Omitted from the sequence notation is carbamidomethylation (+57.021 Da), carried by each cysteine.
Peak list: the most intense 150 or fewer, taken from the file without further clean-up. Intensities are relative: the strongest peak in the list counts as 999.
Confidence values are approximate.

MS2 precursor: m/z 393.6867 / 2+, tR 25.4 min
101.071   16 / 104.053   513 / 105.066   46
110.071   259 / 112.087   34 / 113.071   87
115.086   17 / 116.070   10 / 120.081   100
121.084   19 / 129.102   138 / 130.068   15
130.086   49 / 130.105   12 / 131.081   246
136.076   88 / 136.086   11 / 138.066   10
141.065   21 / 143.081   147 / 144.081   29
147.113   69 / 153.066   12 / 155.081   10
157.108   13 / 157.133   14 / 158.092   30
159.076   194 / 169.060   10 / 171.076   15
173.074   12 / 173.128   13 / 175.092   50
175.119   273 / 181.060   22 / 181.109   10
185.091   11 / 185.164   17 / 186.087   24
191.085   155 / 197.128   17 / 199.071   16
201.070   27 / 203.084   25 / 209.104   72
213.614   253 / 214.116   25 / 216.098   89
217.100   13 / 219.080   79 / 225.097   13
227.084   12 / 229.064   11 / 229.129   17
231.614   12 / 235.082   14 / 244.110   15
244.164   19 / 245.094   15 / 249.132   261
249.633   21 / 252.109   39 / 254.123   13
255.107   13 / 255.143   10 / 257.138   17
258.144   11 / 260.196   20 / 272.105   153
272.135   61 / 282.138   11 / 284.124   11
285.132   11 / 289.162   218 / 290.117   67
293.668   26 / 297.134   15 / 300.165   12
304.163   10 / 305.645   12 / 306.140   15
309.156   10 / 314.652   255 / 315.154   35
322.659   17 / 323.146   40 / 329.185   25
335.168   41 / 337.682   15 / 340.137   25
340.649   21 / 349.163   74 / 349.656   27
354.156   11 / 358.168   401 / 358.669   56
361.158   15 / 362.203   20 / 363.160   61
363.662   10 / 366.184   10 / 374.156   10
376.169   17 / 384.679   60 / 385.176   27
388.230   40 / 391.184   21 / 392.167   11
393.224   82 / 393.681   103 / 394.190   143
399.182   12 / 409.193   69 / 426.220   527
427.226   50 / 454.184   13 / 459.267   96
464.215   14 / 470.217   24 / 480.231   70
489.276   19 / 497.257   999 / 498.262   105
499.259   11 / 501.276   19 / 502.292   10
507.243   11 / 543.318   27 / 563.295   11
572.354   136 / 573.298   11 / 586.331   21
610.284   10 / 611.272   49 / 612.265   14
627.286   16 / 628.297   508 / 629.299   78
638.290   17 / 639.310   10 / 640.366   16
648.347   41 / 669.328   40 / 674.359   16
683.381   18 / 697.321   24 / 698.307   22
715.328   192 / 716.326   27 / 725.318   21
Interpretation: ASMAHNR, 99%
Theoretical neutral mass: 785.3603 Da; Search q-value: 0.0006; Protein: Band 3 anion transport protein (Slc4a1, P04919); Organism: Mus musculus; Order not fixed by the main ion series: none
Matched peaks: 175.119: y1+, 289.162: y2+, 426.220: y3+, 497.257: y4+, 249.132: y4++, 628.297: y5+, 314.652: y5++, 715.328: y6+, 358.168: y6++, 159.076: b2+, 290.117: b3+, 361.158: b4+, 157.108: y1-H2O+, 158.092: y1-NH3+, 272.135: y2-NH3+, 409.193: y3-NH3+, 480.231: y4-NH3+, 611.272: y5-NH3+, 306.140: y5-NH3++, 697.321: y6-H2O+, 698.307: y6-NH3+, 349.163: y6-H2O++, 349.656: y6-NH3++, 141.065: b2-H2O+, 272.105: b3-H2O+, 131.081: a2+, 384.679: precursor-H2O++, 385.176: precursor-NH3++, 175.092: int MA-CO, 181.109: int AH-CO, 191.085: int SM-CO, 201.070: int SM-H2O, 203.084: int MA, 209.104: int AH, 219.080: int SM, 252.109: int HN, 323.146: int AHN, 454.184: int MAHN, 104.053: imm M, 110.071: imm H, 112.087: imm R-NH3, 249.633: y4++ iso1, 315.154: y5++ iso1, 358.669: y6++ iso1, 427.226: y3+ iso1, 498.262: y4+ iso1, 629.299: y5+ iso1, 716.326: y6+ iso1

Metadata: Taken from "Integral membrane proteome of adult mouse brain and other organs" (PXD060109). Taxonomy: Mus musculus. The sample: genotype: wild type; material: spleen; extract: integral membrane fraction (carbonate-extracted); time: adult. Protease: trypsin.